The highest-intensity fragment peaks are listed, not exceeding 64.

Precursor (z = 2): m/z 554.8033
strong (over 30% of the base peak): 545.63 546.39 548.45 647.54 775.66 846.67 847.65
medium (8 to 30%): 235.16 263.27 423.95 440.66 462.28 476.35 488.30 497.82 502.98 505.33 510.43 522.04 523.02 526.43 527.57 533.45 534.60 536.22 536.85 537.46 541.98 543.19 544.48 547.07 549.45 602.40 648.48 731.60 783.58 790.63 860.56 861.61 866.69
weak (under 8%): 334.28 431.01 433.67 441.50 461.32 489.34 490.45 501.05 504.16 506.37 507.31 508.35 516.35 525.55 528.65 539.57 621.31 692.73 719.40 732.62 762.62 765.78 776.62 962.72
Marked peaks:
mz,ion
461.32,y5
548.45,y6 +S
647.54,y7 +V
775.66,y8 +Q
846.67,y9 +A
423.95,y9 2+
505.33,y10 2+ +Y
263.27,b2 +VY
334.28,b3 +A
462.28,b4 +Q
719.40,b7 +VSA
790.63,b8 +A
962.72,b10 +AT
544.48,b5-NH3
533.45,a5
762.62,a8
545.63,precursor-H2O 2+
549.45,y6 iso1
776.62,y8 iso1
847.65,y9 iso1
Candidate: VYAQVSAAATK (confidence 99%)
Modified residues: none
Calculated monoisotopic mass: 1107.5924 Da
Explained intensity: 47%
Backbone bonds with an ion: 9 of 10
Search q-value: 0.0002
Residues whose order the peaks leave open: A9-T10

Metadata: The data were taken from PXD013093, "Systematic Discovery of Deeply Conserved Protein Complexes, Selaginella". Derived from Selaginella moellendorffii. Sample conditions: run type: fraction series; material: green tissue; extract: native protein extract, size exclusion chromatography; fraction: SEC fraction 04. The proteins underwent trypsin digestion. The experiment used Orbitrap Fusion Lumos as its mass spectrometer. Expect fragment mass errors of up to 0.5 m/z.